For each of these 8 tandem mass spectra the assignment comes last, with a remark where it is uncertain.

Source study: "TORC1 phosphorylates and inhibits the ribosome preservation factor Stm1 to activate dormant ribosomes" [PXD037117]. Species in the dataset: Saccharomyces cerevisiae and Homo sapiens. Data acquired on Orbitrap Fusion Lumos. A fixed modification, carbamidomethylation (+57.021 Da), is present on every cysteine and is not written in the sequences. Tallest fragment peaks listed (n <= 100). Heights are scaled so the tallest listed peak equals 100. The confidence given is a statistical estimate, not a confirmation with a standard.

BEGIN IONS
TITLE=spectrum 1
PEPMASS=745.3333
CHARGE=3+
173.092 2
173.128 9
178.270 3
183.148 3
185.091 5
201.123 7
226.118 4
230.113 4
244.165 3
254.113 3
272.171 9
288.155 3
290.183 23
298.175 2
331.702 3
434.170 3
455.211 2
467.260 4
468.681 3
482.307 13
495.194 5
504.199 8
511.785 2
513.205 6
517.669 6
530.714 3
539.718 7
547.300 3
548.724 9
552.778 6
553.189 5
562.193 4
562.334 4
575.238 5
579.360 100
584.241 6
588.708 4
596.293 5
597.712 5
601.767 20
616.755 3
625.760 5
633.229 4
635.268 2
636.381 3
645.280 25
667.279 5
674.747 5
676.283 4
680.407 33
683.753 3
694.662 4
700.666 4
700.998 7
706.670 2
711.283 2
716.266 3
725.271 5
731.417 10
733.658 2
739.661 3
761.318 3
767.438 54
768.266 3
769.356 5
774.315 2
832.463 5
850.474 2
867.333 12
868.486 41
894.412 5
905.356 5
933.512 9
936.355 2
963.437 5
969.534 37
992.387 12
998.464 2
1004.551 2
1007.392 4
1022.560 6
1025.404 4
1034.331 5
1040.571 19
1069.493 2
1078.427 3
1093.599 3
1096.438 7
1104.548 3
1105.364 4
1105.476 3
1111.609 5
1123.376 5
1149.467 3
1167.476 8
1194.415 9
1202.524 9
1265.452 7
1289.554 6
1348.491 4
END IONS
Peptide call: S(ph)SSSRNS(ph)VSAAATTSTPPLPR
Estimated probability: 0.20
Close rivals: SS(ph)SSRNS(ph)VSAAATTSTPPLPR - 0.15; S(ph)S(ph)SSRNSVSAAATTSTPPLPR - 0.10; S(ph)SSS(ph)RNSVSAAATTSTPPLPR - 0.10
Too few site-determining ions to place the modification firmly.
Assigned peaks for the leading candidate: y2 272.171 | y4 482.307 | y5 579.360 | y5++ 290.183 | y6 680.407 | y7 767.438 | y8 868.486 | y9 969.534 | y10 1040.571 | y11 1111.609 | b10 1123.376 | b10++ 562.193 | b11 1194.415 | b11++ 597.712 | b12 1265.452 | b12++ 633.229 | b13++ 683.753 | y5-NH3 562.334 | y6-H2O++ 331.702 | y8-H2O 850.474 | y10-H2O 1022.560 | y10-H2O++ 511.785 | y11-H2O 1093.599 | y11-H2O++ 547.300 | b7-H3PO4 768.266 | b8-H3PO4 867.333 | b8-H3PO4++ 434.170 | b9-H2O 1034.331 | b9-H2O++ 517.669 | b10-H3PO4 1025.404 | b10-H2O 1105.364 | b10-H3PO4++ 513.205 | b10-H2O++ 553.189 | b11-H3PO4 1096.438 | b11-H3PO4++ 548.724 | b11-H2O++ 588.708 | b12-H3PO4 1167.476 | b12-H3PO4++ 584.241 | b13-H2O 1348.491 | b13-H2O++ 674.747 | b14-H2O++ 725.271 | parent-NH3+++ 739.661 | int(AT) 173.092 | int(SAA) 230.113

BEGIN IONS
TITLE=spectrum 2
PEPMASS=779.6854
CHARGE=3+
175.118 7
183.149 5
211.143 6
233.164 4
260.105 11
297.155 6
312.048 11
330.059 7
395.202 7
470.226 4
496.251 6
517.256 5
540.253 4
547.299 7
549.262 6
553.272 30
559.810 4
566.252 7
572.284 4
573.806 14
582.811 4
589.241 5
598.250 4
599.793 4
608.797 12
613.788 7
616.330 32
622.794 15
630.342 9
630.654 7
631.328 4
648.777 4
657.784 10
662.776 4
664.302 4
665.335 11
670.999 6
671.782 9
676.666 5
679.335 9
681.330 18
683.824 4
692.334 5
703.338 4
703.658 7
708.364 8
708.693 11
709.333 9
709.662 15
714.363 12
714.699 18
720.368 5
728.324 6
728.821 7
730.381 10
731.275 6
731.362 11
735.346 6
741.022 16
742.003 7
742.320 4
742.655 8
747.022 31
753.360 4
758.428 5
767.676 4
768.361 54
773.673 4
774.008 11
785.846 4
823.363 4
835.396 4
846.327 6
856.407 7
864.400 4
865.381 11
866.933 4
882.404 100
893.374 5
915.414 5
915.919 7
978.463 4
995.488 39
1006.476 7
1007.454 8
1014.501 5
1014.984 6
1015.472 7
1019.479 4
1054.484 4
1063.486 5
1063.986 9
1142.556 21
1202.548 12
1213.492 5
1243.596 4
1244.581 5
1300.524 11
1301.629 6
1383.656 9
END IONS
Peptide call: IPAQHT(ph)KT(ph)GTFINSQGTGYR
Estimated probability: 0.98
Close rivals: none found
Calculated mass: 2336.0352 Da | Precursor mass error: -0.3 ppm
Assigned peaks: y1 175.118 | y3 395.202 | y4 496.251 | y5 553.272 | y6 681.330 | y7 768.361 | y8 882.404 | y9 995.488 | y10 1142.556 | y11 1243.596 | b2 211.143 | b5 547.299 | b7 856.407 | b10++ 598.250 | b11++ 671.782 | y6-NH3 664.302 | y8-H2O 864.400 | y8-NH3 865.381 | y9-NH3 978.463 | y11-NH3++ 613.788 | y13-H3PO4 1383.656 | y13-H3PO4++ 692.334 | y16-H3PO4++ 915.414 | y19-H3PO4++ 1063.486 | b7-H3PO4 758.428 | b8-H3PO4++ 470.226 | b10-H3PO4++ 549.262 | b10-H2O++ 589.241 | b11-H3PO4 1244.581 | b11-H3PO4++ 622.794 | b11-H2O++ 662.776 | b12-H3PO4++ 679.335 | a2 183.149 | parent-H3PO4+++ 747.022 | parent-H2O+++ 773.673 | parent-NH3+++ 774.008 | int(PAQ) 297.155 | y16-H3PO4++ 13C 915.919 | y19-H3PO4++ 13C 1063.986

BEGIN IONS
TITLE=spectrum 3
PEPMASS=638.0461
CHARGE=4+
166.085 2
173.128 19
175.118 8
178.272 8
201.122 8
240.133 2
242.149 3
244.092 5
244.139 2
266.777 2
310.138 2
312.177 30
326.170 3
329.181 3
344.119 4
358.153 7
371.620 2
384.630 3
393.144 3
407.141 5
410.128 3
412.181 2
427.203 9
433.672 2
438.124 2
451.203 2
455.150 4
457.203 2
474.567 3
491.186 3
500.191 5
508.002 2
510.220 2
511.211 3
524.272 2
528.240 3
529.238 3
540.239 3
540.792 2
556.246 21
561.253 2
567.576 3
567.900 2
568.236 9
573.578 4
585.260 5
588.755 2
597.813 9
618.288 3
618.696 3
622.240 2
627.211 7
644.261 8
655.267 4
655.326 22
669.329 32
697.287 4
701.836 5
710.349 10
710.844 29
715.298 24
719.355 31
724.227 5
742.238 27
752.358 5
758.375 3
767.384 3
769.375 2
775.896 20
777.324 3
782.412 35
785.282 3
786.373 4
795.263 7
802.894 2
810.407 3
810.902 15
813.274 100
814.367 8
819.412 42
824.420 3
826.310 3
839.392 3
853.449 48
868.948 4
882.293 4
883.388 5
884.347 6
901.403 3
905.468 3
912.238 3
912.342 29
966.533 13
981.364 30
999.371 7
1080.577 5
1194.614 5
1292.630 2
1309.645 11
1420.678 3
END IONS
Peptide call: SRS(ph)TDDAVSLQDNNLALLEDHR
Estimated probability: 0.75
Close rivals: SRST(ph)DDAVSLQDNNLALLEDHR - 0.20
Too few site-determining ions to place the modification firmly.
Assigned peaks for the leading candidate: y1 175.118 | y2 312.177 | y3 427.203 | y4 556.246 | y5 669.329 | y6 782.412 | y7 853.449 | y8 966.533 | y9 1080.577 | y9++ 540.792 | y10 1194.614 | y10++ 597.813 | y11 1309.645 | y11++ 655.326 | y12++ 719.355 | y13++ 775.896 | y14++ 819.412 | y15++ 868.948 | b2 244.139 | b5 627.211 | b6 742.238 | b6++ 371.620 | b7 813.274 | b7++ 407.141 | b8 912.342 | b9 999.371 | b9++ 500.191 | y12-NH3 1420.678 | y12-H2O++ 710.349 | y12-NH3++ 710.844 | y13-NH3++ 767.384 | y14-H2O++ 810.407 | y14-NH3++ 810.902 | b5-H3PO4 529.238 | b6-H3PO4 644.261 | b6-H2O 724.227 | b7-H3PO4 715.298 | b7-H2O 795.263 | b7-H3PO4++ 358.153 | b8-H3PO4 814.367 | b9-H3PO4 901.403 | b9-H2O 981.364 | b9-H3PO4++ 451.203 | b9-H2O++ 491.186 | a7 785.282 | a8 884.347 | int(SL-CO) 173.128 | int(SL) 201.122 | int(LQ) 242.149 | int(QD) 244.092 | int(SLQ) 329.181 | int(DNN) 344.119 | int(DNNL) 457.203

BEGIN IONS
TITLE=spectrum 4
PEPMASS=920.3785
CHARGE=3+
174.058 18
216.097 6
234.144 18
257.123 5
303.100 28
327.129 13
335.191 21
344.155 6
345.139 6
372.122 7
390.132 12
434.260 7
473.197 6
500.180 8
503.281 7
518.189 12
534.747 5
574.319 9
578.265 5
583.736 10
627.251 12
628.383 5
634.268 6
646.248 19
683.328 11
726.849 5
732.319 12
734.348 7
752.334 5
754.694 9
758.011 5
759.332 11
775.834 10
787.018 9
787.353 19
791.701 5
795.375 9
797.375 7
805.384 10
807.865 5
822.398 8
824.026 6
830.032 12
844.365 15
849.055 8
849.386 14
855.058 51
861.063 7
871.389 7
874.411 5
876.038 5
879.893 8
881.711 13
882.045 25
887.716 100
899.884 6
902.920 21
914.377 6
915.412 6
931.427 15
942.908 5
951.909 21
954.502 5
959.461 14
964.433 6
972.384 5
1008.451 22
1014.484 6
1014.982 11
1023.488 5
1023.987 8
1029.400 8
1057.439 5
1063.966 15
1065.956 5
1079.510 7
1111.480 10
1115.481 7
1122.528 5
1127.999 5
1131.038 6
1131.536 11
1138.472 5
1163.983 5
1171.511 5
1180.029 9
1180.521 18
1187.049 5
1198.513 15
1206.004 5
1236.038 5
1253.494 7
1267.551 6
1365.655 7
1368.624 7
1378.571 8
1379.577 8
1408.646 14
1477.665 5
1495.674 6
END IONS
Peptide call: (ac)-MESQQLSQHSPISHGS(ph)ACAS(ph)VTSK
Estimated probability: 0.98
Close rivals: none found
Calculated mass: 2758.1129 Da | Precursor mass error: +0.3 ppm
Assigned peaks: y2 234.144 | y3 335.191 | y4 434.260 | y19++ 1057.439 | b1 174.058 | b2 303.100 | b3 390.132 | b4 518.189 | b5 646.248 | b6 759.332 | b9 1111.480 | b10 1198.513 | b12 1408.646 | b13 1495.674 | y5-H3PO4 503.281 | y6-H3PO4 574.319 | y7-H3PO4 734.348 | y8-H3PO4 805.384 | y9-H3PO4 972.384 | y10-H3PO4 1029.400 | y11-H3PO4++ 583.736 | y12-H3PO4 1253.494 | y12-H3PO4++ 627.251 | y14-H3PO4++ 732.319 | y15-H3PO4++ 775.834 | y16-H3PO4++ 844.365 | y18-H3PO4++ 951.909 | y19-H3PO4++ 1008.451 | y22-H3PO4++ 1180.029 | b3-H2O 372.122 | b4-H2O 500.180 | b13-H2O 1477.665 | b14-H2O++ 807.865 | b16-H3PO4++ 879.893 | b17-H3PO4++ 915.412 | b21-H3PO4++ 1163.983 | parent-H3PO4+++ 887.716 | parent-H2O+++ 914.377 | int(SQ) 216.097 | int(QQ) 257.123 | int(ESQ-H2O) 327.129 | int(SQQ) 344.155 | int(ESQ) 345.139 | int(ESQQ) 473.197 | y22-H3PO4++ 13C 1180.521

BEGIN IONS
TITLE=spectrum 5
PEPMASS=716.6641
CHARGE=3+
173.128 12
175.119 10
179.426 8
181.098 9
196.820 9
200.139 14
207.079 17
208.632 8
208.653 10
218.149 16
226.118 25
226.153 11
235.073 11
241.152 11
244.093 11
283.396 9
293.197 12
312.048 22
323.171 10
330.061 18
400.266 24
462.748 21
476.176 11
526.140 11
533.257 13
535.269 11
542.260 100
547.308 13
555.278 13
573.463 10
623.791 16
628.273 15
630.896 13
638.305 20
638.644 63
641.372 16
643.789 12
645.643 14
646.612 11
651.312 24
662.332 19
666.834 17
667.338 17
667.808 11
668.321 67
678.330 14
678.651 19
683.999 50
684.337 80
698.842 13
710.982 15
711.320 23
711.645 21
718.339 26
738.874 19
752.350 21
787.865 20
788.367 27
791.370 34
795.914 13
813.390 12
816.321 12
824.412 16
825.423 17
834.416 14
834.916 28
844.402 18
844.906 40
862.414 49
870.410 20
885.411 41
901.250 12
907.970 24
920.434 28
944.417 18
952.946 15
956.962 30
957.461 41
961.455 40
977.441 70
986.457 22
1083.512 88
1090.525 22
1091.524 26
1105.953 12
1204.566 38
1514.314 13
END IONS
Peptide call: KT(ph)VDEYKNLDAEDESLAK
Estimated probability: 0.99
Close rivals: none found
Calculated mass: 2146.9671 Da | Precursor mass error: +1.6 ppm
Assigned peaks: y2 218.149 | y5 547.308 | y6 662.332 | y7 791.370 | y8 862.414 | y9 977.441 | y10 1090.525 | y11 1204.566 | y12++ 666.834 | y15++ 870.410 | b6 816.321 | b7 944.417 | b10++ 643.789 | y2-H2O 200.139 | y8-H2O 844.402 | y17-H3PO4++ 961.455 | b5-H3PO4 555.278 | b6-H3PO4 718.339 | b13-H3PO4++ 752.350 | parent-H3PO4+++ 683.999 | parent-NH3+++ 710.982 | y12++ 13C 667.338 | parent-H3PO4+++ 13C 684.337 | parent-NH3+++ 13C 711.320 | parent-NH3+++ 13C2 711.645 | y10 13C 1091.524

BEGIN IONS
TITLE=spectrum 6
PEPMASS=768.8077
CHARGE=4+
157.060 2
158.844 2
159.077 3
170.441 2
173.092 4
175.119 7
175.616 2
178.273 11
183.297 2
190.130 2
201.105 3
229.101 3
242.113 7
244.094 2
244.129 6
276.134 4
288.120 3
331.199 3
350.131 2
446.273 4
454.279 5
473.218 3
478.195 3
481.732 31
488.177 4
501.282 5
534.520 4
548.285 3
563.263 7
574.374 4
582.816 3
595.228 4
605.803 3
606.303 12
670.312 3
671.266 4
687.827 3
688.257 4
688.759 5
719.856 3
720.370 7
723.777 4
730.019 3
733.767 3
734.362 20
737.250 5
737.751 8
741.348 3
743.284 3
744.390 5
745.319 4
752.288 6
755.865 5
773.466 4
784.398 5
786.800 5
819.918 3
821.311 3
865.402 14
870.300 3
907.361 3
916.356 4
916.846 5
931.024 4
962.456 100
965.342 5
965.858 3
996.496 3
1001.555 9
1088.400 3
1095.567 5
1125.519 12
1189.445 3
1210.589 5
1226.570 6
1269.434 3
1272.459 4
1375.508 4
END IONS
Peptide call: MS(ph)DEEHTFETADAGSSATYPMQCSALR
Estimated probability: 0.55
Close rivals: MSDEEHT(ph)FETADAGSSATYPMQCSALR - 0.40; MSDEEHTFET(ph)ADAGSSATYPMQCSALR - 0.05
Too few site-determining ions to place the modification firmly.
Assigned peaks for the leading candidate: y1 175.119 | y4 446.273 | y5 606.303 | y6 734.362 | y7 865.402 | y8 962.456 | y8++ 481.732 | y9 1125.519 | y9++ 563.263 | y10 1226.570 | b12++ 737.250 | y8-NH3++ 473.218 | b9-H3PO4 1088.400 | b10-H3PO4 1189.445 | b10-H3PO4++ 595.228 | b12-H3PO4 1375.508 | b12-H3PO4++ 688.257 | b13-H3PO4++ 723.777 | b14-H3PO4++ 752.288 | b18-H2O++ 965.342 | int(SA) 159.077 | int(TA) 173.092 | int(PM-CO) 201.105 | int(PM) 229.101 | int(DAG) 244.094 | int(TAD) 288.120 | b12-H3PO4++ 13C 688.759 | b12++ 13C 737.751 | b18-H2O++ 13C 965.858

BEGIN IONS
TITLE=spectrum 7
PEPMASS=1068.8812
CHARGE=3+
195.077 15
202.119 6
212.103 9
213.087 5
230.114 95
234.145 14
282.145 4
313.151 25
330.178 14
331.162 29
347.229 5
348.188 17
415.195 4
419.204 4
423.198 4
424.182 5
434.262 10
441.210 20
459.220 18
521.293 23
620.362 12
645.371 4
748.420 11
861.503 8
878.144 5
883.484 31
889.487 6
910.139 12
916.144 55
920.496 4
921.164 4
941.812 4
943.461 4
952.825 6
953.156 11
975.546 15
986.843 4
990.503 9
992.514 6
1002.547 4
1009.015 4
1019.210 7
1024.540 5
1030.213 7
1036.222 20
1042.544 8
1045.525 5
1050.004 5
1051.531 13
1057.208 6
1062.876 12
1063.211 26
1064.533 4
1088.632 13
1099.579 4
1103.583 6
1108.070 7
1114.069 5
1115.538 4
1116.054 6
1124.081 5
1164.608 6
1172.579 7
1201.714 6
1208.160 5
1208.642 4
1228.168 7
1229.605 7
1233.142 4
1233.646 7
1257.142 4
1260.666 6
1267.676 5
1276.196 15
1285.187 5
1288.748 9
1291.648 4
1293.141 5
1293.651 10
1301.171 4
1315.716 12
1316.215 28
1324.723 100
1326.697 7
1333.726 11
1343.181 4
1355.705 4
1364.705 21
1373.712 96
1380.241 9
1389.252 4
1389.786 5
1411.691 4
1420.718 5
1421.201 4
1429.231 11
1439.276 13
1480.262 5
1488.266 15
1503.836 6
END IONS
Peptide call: TQTQPPSHLLSTSRS(ph)NTSLLNLQVSSLSK
Estimated probability: 0.30
Close rivals: TQTQPPSHLLSTS(ph)RSNTSLLNLQVSSLSK - 0.30; TQTQPPSHLLS(ph)TSRSNTSLLNLQVSSLSK - 0.25; TQTQPPSHLLST(ph)SRSNTSLLNLQVSSLSK - 0.10
Too few site-determining ions to place the modification firmly.
Assigned peaks for the leading candidate: y2 234.145 | y3 347.229 | y4 434.262 | y5 521.293 | y6 620.362 | y7 748.420 | y8 861.503 | y9 975.546 | y10 1088.632 | y11 1201.714 | y12 1288.748 | y13 1389.786 | y14 1503.836 | y19++ 1051.531 | y20++ 1108.070 | y21++ 1164.608 | y22++ 1233.142 | y25++ 1373.712 | y27++ 1488.266 | y27+++ 992.514 | b2 230.114 | b3 331.162 | b4 459.220 | b9 990.503 | b10 1103.583 | b20++ 1115.538 | b21++ 1172.579 | b23++ 1293.141 | y19-H3PO4++ 1002.547 | y24-H3PO4++ 1276.196 | y25-H3PO4++ 1324.723 | y25-H2O++ 1364.705 | y26-NH3++ 1429.231 | y27-H3PO4++ 1439.276 | b2-H2O 212.103 | b2-NH3 213.087 | b3-H2O 313.151 | b4-H2O 441.210 | b19-H2O++ 1050.004 | b26-NH3++ 1421.201 | a2 202.119 | parent-H3PO4+++ 1036.222 | parent-H2O+++ 1062.876 | parent-NH3+++ 1063.211 | int(PPS) 282.145 | int(PPSH) 419.204 | int(PPSHLL) 645.371 | b20++ 13C 1116.054 | y22++ 13C 1233.646 | b23++ 13C 1293.651

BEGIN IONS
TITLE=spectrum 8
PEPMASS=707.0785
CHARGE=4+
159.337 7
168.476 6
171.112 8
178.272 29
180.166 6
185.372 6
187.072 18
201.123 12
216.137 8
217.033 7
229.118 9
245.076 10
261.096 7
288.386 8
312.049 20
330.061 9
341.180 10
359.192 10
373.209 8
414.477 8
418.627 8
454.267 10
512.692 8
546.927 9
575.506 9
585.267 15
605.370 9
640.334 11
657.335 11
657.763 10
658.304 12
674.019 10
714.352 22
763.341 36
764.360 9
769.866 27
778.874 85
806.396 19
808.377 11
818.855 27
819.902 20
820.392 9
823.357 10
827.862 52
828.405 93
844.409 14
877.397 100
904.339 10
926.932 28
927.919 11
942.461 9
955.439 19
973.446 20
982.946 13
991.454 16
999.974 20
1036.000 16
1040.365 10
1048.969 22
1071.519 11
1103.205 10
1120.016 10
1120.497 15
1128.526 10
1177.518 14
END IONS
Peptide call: none found